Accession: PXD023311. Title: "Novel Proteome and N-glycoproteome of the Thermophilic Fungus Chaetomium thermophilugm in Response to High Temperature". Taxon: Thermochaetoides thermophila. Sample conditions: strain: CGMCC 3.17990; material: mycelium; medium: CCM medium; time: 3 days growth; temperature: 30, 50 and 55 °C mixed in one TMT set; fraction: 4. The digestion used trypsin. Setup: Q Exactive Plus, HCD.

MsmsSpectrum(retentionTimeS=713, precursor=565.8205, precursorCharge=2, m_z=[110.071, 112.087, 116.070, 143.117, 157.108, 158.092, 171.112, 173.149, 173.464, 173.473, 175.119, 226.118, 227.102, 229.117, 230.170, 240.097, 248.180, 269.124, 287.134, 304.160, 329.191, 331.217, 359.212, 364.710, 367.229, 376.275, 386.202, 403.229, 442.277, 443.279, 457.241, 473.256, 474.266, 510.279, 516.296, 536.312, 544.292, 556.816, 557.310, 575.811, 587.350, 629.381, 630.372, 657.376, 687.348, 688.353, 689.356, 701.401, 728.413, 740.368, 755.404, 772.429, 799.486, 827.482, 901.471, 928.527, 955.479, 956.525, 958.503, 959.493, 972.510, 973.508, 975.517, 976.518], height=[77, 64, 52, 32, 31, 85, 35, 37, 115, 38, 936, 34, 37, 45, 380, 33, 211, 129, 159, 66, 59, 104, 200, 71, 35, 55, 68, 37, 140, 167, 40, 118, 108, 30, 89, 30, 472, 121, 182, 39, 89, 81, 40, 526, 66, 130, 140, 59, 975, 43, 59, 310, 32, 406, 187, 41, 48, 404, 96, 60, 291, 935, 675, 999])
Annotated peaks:
175.119	y1
304.160	y2
403.229	y3
474.266	y4
587.350	y5
772.429	y7
359.212	b1
473.256	b2
544.292	b3
657.376	b4
728.413	b5
827.482	b6
956.525	b7
157.108	y1-18
158.092	y1-17
287.134	y2-17
386.202	y3-17
457.241	y4-17
755.404	y7-17
331.217	a1
516.296	a3
629.381	a4
799.486	a6
928.527	a7
556.816	prec-18(2+)
557.310	prec-17(2+)
143.117	internal-AV-28
171.112	internal-AV
229.117	internal-VE
112.087	R-17 immonium
230.170	tag ion
Shortlist:
  (tmt)-ENAIAVER, confident, 99%
Molecular formula: C45[13C]4H84N13[15N]O16 | Monoisotopic mass: 1129.6294 Da | Mass error: -2.6 ppm | Share of listed intensity explained: 55% | Cleavages seen: 7 of 7 | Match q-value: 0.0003 | Neutral mass: 1129.626 Da